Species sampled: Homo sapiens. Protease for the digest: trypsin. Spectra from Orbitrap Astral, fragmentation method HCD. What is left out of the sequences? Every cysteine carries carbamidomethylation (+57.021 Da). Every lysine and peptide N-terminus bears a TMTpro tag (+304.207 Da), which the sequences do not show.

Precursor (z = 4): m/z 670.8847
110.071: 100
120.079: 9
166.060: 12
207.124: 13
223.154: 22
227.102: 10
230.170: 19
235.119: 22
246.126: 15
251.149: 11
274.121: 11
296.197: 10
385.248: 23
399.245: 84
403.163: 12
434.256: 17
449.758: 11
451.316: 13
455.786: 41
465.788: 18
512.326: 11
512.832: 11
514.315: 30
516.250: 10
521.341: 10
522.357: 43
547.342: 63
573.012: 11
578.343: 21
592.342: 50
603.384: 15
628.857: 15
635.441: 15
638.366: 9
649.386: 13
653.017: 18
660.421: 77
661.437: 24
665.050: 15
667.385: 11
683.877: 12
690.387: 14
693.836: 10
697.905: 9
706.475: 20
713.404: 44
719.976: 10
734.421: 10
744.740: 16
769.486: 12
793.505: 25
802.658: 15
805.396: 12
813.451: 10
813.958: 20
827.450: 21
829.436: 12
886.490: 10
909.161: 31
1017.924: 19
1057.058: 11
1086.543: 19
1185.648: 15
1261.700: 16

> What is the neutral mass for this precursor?
2679.510 Da [(m/z − 1.00728) × 4].

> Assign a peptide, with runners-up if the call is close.
* EIIHLLCIEPMPHSAIAK, secure

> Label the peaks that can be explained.
  110.071 imm H
  399.245 b4^2
  660.421 b3
  547.342 b2
  592.342 b7^2
  713.404 b9^2
  522.357 y2
  455.786 b5^2
  514.315 y7^2
  793.505 y5
  223.154 IH-28 internal
  235.119 PH internal
  827.450 b11^2
  706.475 y4
  465.788 y6^2
  434.256 b1
  246.126 LC-28 internal
  635.441 y3
  451.316 y1
  207.124 PH-28 internal
  403.163 CIE internal
  829.436 y12^2
  683.877 y10-18^2
  512.832 b6^2 13C
  274.121 LC internal
  512.326 b6^2
  251.149 IH internal
  516.250 LCIE internal
  227.102 EP internal

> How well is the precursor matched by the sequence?
The calculated m/z equals 670.8848; accordingly, the error equals -0.2 ppm.

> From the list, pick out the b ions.
b1, b2, b3, b4, b5, b6, b7, b9 and b11.